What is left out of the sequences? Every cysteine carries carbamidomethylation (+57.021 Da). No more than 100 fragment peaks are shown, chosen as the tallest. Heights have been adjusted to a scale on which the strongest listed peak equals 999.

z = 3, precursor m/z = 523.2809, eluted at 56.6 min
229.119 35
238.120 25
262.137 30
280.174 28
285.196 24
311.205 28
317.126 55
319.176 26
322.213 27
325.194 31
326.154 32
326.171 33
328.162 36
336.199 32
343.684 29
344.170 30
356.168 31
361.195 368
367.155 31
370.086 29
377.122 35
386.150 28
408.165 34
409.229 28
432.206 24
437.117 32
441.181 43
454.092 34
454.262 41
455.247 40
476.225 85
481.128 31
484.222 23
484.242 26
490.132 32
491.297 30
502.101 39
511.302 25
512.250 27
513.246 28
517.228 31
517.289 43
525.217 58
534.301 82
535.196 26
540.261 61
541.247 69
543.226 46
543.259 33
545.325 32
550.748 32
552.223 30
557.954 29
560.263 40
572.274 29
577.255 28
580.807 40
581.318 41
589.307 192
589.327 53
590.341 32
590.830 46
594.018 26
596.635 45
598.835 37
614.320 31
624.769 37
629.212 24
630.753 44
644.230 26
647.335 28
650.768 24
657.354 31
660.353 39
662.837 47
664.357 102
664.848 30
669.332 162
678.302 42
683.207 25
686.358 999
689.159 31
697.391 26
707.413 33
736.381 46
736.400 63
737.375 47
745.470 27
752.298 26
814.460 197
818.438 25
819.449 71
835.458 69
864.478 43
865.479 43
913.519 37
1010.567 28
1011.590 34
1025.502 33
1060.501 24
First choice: QLMQGPVKPLDWR
ID confidence: firm, 99%
Modified residues: none | Elemental formula: C71H114N20O18S | Calculated monoisotopic mass: 1566.8341 Da | Explained intensity: 53% | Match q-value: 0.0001 | Measured neutral mass: 1566.821 Da | Order not fixed by the main ion series: Q1-Q4, W12-R13
Matched peaks:
mz,ion
361.20,y2
476.23,y3
589.31,y4
686.36,y5
343.68,y5^2
814.46,y6
913.52,y7
1010.57,y8
534.30,y9^2
344.17,y2-NH3
572.27,y4-NH3
669.33,y5-NH3
589.33,y10-H2O^2
356.17,b3-NH3
484.22,b4-NH3
540.26,b5-H2O
541.25,b5-NH3
736.38,b7-H2O
737.38,b7-NH3
864.48,b8-H2O
517.29,p-H2O^3
229.12,int. LD
317.13,int. MQG
326.17,int. PLD
454.26,int. KPLD
512.25,int. PLDW
865.48,b8-H2O 13C

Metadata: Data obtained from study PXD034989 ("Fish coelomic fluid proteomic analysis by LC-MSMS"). Digestion: trypsin. Mass spectrometer: timsTOF Pro.